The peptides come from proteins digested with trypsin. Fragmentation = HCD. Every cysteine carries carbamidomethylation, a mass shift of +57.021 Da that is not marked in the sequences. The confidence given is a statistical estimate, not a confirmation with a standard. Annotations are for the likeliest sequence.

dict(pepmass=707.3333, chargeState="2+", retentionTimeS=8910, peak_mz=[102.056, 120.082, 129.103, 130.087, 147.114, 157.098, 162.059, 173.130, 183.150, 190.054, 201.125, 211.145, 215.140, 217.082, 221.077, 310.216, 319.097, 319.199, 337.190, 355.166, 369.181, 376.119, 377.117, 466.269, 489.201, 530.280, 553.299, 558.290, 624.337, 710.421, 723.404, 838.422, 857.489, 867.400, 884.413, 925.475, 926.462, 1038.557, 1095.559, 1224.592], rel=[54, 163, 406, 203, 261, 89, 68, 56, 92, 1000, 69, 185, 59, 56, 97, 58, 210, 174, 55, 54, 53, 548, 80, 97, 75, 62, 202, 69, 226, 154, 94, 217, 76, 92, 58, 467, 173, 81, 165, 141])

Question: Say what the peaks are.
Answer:
y1 +K: 147.11
y3 +AT: 319.20
y4 +F: 466.27
y5 +S: 553.30
y6 +A: 624.34
y7 +V: 723.40
y8 +D: 838.42
y9 +S: 925.48
y10 +L: 1038.56
y11 +G: 1095.56
b1 +(ac)-M(ox): 190.05
b2 +E: 319.10
b3 +G: 376.12
b4 +L: 489.20
y1-H2O: 129.10
y1-NH3: 130.09
a1: 162.06
int. LS-CO: 173.13
int. LS: 201.13
imm. E: 102.06
imm. F: 120.08

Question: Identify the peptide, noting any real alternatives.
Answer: (ac)-M(ox)EGLSDVASFATK
Assignment confidence: 99%

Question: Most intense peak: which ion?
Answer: At m/z 190.054: b1, corresponding to the first residue (M), charge 1+.

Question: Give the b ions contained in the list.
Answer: b1, b2, b3 and b4.